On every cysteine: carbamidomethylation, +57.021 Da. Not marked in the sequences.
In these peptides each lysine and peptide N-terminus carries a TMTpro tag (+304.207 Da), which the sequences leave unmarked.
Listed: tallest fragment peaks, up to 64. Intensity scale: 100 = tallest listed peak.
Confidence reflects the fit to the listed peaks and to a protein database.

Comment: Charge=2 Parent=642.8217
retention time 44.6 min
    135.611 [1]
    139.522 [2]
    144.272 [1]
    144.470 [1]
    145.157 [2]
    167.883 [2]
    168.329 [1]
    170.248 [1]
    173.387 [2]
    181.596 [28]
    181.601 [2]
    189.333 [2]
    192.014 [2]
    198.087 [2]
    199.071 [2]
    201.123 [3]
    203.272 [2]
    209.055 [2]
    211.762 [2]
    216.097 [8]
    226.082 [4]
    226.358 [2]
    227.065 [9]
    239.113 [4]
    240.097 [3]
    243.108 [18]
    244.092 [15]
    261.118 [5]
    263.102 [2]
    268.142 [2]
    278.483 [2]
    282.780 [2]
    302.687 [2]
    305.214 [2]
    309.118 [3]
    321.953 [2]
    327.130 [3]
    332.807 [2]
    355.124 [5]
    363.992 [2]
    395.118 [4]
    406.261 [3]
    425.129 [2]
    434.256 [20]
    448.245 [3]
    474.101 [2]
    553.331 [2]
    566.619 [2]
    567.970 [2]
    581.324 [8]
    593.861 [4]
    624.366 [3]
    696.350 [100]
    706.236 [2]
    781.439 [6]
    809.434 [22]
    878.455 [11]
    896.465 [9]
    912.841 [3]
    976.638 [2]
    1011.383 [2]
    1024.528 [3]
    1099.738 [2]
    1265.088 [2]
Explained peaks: 261.12 -> y2 +QN; 434.26 -> b1 +E; 581.32 -> b2 +F; 696.35 -> b3 +D; 809.43 -> b4 +I; 896.47 -> b5 +S; 1024.53 -> b6 +Q; 243.11 -> y2-H2O; 244.09 -> y2-NH3; 878.46 -> b5-H2O; 406.26 -> a1; 553.33 -> a2; 781.44 -> a4; 198.09 -> internal SQ-H2O; 201.12 -> internal IS; 216.10 -> internal SQ; 263.10 -> internal FD; 305.21 -> whole tag
Candidate: EFDISQQN
Confidence: 98%
Next best: -
Monoisotopic mass: 1283.6318 Da; Matched intensity: 63%; Cleavages seen: 6 of 7; Species: Mus musculus; Observed mass: 1283.629 Da; Residues the ladder does not order: Q7-N8

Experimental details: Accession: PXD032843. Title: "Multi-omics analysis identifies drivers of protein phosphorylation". Species: Mus musculus. Sample details: strain: Collaborative Cross strains (mixed in multiplex); material: heart; treatment: fasted 6 hours; extract: Fe-NTA phosphopeptide enrichment; multiplexed samples: male and female mice of 58 Collaborative Cross strains plus pooled reference. Proteolytic enzyme: trypsin. Fragment ions were generated by HCD.